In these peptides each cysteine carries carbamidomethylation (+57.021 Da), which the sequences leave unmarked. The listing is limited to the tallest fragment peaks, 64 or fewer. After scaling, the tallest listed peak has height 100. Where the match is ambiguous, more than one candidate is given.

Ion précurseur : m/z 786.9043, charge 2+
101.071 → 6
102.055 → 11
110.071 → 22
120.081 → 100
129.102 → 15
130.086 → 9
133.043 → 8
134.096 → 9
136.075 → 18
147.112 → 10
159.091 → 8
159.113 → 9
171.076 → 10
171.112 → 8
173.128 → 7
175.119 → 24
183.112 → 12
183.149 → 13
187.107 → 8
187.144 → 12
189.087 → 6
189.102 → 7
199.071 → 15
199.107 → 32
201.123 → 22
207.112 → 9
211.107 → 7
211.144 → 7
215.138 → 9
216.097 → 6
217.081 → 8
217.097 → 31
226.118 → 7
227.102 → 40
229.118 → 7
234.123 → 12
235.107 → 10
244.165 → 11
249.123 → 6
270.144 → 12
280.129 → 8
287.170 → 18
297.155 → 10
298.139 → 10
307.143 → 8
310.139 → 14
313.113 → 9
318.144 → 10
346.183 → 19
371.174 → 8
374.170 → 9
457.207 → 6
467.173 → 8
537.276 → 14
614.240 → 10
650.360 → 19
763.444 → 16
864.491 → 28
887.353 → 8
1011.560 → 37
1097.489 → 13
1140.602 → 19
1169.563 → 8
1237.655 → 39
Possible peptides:
  FSTPEFTLLNTFR	99%
PTMs: none
Calculated monoisotopic mass: 1571.7984 Da
Bond coverage: 9 of 12
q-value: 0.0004
From protein: Apolipoprotein B-100 (Apob, Q7TMA5)
Protein positions: 2607-2619
Protein's organism: Rattus norvegicus
Fragment ions: 175.119: y1; 537.276: y4; 650.360: y5; 763.444: y6; 864.491: y7; 1011.560: y8; 1140.602: y9; 1237.655: y10; 235.107: b2; 217.097: b2-H2O; 318.144: b3-H2O; 207.112: a2; 374.170: int PEF; 102.055: E immonium; 120.081: F immonium

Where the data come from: The sample comes from Rattus norvegicus. Sample details: method: nanoLC-MS/MS, data-dependent acquisition, label-free. Digest: trypsin.